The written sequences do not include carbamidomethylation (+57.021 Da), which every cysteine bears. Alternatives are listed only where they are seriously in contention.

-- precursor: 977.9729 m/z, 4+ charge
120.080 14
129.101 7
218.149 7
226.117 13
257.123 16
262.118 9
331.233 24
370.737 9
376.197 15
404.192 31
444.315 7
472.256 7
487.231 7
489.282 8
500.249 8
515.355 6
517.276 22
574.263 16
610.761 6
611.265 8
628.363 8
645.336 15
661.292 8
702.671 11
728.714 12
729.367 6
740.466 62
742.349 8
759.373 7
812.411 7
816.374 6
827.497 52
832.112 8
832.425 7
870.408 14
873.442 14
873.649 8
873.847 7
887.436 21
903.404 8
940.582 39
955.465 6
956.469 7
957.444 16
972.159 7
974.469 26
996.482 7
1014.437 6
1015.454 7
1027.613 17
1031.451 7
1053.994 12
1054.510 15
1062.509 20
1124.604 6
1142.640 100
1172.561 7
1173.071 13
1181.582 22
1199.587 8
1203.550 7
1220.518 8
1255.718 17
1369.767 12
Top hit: AANFIQNQSPQFNSPYDSNNSNTNLN[Deamidated]SLSPQAILAK (secure)
Modified residues: deamidation on N26
Error: +0.3 ppm
Matched intensity: 73%
Cleavages seen: 20 of 35
Residues the ladder does not order: A1-N3, P10-Q11, F12-S14, P15-T23, P30-Q31, A35-K36
Marked peaks:
120.080 14 = F immonium
129.101 7 = y1-H2O
218.149 7 = y2
226.117 13 = PQ internal
257.123 16 = b3
262.118 9 = NF internal
331.233 24 = y3
370.737 9 = y7^2
376.197 15 = a4
404.192 31 = b4
444.315 7 = y4
472.256 7 = ?
487.231 7 = PQFN internal
489.282 8 = a5
500.249 8 = b5-NH3
515.355 6 = y5
517.276 22 = b5
574.263 16 = PQFNS internal
610.761 6 = ?
611.265 8 = ?
628.363 8 = y12^2
645.336 15 = b6
661.292 8 = ?
702.671 11 = ?
728.714 12 = ?
729.367 6 = ?
740.466 62 = y7
742.349 8 = b7-NH3
759.373 7 = b7
812.411 7 = ?
816.374 6 = ?
827.497 52 = y8
832.112 8 = ?
832.425 7 = ?
870.408 14 = b8-NH3
873.442 14 = ?
873.649 8 = ?
873.847 7 = ?
887.436 21 = b8
903.404 8 = ?
940.582 39 = y9
955.465 6 = ?
956.469 7 = ?
957.444 16 = b9-NH3
972.159 7 = ?
974.469 26 = b9
996.482 7 = ?
1014.437 6 = ?
1015.454 7 = ?
1027.613 17 = y10
1031.451 7 = ?
1053.994 12 = ?
1054.510 15 = ?
1062.509 20 = ?
1124.604 6 = ?
1142.640 100 = y11
1172.561 7 = ?
1173.071 13 = y22-NH3^2
1181.582 22 = y22^2
1199.587 8 = b11
1203.550 7 = ?
1220.518 8 = ?
1255.718 17 = y12
1369.767 12 = y13

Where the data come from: The origin of the sample is Saccharomyces cerevisiae. Sample details: material: purified SWI/SNF complex bound to nucleosomes; treatment: BS3 crosslinking; dose: 115 uM BS3; time: 2 h crosslinking. Proteins were subjected to digestion with trypsin. Instrument: LTQ Orbitrap Elite (fragmentation by HCD).